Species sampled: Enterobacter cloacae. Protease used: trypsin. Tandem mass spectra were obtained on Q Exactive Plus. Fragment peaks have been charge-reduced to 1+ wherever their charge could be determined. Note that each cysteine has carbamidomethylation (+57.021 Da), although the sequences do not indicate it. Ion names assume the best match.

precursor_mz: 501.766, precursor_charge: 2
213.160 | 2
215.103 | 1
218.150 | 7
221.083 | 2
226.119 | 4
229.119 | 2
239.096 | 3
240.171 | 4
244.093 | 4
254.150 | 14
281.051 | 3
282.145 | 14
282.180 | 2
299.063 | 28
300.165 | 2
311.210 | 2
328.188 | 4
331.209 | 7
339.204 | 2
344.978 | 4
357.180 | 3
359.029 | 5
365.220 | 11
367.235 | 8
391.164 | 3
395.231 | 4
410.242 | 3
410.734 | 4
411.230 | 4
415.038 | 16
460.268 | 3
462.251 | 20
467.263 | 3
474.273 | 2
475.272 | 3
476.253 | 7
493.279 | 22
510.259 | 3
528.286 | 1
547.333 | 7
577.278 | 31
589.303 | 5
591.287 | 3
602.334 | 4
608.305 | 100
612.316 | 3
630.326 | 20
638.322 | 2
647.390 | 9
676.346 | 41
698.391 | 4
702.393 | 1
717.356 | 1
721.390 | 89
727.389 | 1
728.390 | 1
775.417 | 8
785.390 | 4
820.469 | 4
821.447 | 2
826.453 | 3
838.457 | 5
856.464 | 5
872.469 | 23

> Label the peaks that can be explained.
| m/z | ion |
|---|---|
| 218.150 | y2 |
| 365.220 | y3 |
| 493.279 | y4 |
| 608.305 | y5 |
| 721.390 | y6 |
| 820.469 | y7 |
| 410.734 | y7^2+ |
| 282.145 | b3 |
| 395.231 | b4 |
| 510.259 | b5 |
| 638.322 | b6 |
| 785.390 | b7 |
| 475.272 | y4-H2O |
| 476.253 | y4-NH3 |
| 591.287 | y5-NH3 |
| 254.150 | a3 |
| 367.235 | a4 |
| 213.160 | int VL |
| 229.119 | int LD |
| 244.093 | int DQ |
| 328.188 | int VLD |
| 357.180 | int LDQ |
| 391.164 | int DQF |

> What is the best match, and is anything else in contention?
  [Gln->pyro-Glu]-QAVLDQFAK	secure, 99%

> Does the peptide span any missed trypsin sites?
Zero.

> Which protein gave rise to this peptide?
Antibiotic biosynthesis monooxygenase (DP202_18450, A0A330GC87), residues 18 to 26; number of other genes with the same peptide: 8.

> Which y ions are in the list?
y2, y3, y4, y5, y6 and y7.